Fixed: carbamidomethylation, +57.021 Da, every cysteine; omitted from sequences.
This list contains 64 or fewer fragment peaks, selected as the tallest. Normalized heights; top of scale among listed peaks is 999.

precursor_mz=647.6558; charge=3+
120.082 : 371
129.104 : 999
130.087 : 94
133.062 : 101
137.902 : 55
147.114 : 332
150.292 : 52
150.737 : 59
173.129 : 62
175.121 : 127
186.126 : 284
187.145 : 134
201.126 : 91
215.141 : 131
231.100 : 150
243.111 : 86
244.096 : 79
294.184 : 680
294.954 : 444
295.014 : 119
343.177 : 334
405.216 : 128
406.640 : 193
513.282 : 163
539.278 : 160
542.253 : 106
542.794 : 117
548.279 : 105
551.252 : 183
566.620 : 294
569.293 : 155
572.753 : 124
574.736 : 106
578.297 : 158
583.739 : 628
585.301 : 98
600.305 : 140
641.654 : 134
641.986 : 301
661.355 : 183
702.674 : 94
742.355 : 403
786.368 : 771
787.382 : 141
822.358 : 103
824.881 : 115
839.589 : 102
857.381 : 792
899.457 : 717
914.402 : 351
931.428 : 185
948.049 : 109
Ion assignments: 147.11 [y1 +K], 294.18 [y2 +F], 786.37 [y6], 899.46 [y7 +L], 542.79 [y9++ +GK], 600.31 [y10++ +D], 513.28 [b4], 742.36 [b6 +ND], 857.38 [b7 +D], 914.40 [b8 +G], 578.30 [b10++ +KL], 129.10 [y1-H2O], 130.09 [y1-NH3], 405.22 [y3-H2O], 569.29 [b10-H2O++], 641.65 [precursor-H2O+++], 173.13 [int(LS-CO)], 186.13 [int(GK)], 201.13 [int(LS)], 120.08 [imm F], 641.99 [precursor-H2O+++ 13C]
Suggested sequence: (ac)-RADKNDDGKLSFEEFK
Confidence: 98%
Modifications: acetylation on the N-terminus; Molecular formula: C84H129N23O30; Calculated monoisotopic mass: 1939.9276 Da; Precursor mass error: +9.3 ppm; Explained intensity: 60%; Source protein: N-terminal EF-hand calcium-binding protein 1 (NECAB1, Q8N987); Location: 37-52; Taxon: Homo sapiens; Residues whose order the peaks leave open: R1-K4, N5-D6, S11-E14

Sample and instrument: The sample material stems from Homo sapiens. Protein cleavage by trypsin. Peptide fragmentation: HCD.